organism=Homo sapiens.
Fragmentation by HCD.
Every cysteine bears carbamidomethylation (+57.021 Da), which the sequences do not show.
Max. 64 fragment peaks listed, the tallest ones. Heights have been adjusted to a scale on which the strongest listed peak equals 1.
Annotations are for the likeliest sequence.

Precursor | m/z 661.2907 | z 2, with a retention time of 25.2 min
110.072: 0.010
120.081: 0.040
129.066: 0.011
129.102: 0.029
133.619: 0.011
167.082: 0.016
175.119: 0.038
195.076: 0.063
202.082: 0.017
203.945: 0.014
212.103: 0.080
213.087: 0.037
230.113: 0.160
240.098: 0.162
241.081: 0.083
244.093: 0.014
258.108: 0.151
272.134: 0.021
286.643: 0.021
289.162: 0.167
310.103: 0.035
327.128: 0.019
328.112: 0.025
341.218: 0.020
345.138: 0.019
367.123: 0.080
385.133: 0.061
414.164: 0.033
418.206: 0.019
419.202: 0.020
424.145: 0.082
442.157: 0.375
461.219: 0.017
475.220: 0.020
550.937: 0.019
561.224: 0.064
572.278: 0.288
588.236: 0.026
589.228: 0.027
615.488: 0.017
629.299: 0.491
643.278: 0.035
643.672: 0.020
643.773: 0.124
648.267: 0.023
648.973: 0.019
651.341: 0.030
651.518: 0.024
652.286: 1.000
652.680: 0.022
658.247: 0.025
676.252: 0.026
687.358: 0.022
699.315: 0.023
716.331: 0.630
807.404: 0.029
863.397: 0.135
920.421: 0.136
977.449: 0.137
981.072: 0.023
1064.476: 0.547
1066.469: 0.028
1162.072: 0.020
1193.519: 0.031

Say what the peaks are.
120.081 -> imm F, 175.119 -> y1, 202.082 -> internal SGG, 212.103 -> internal GPG, 230.113 -> a2, 240.098 -> b2-H2O, 241.081 -> b2-NH3, 244.093 -> internal EN, 258.108 -> b2, 272.134 -> y2-NH3, 289.162 -> y2, 327.128 -> b3-H2O, 328.112 -> b3-NH3, 345.138 -> b3, 385.133 -> b4-NH3, 418.206 -> y3, 442.157 -> b5-NH3, 572.278 -> y5, 588.236 -> b6-H2O, 589.228 -> b6-NH3, 629.299 -> y6, 652.286 -> p-H2O²⁺, 676.252 -> b7-NH3, 716.331 -> y7, 863.397 -> y8, 920.421 -> y9, 977.449 -> y10, 1064.476 -> y11, 1193.519 -> y12

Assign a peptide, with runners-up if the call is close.
QESGGFSGPGENR
Assignment confidence: 99%
Not ruled out: none

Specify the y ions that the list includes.
y1, y2, y3, y5, y6, y7, y8, y9, y10, y11 and y12.

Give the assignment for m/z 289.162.
m/z 289.162: y2, the last 2 residues (NR), charge 1+.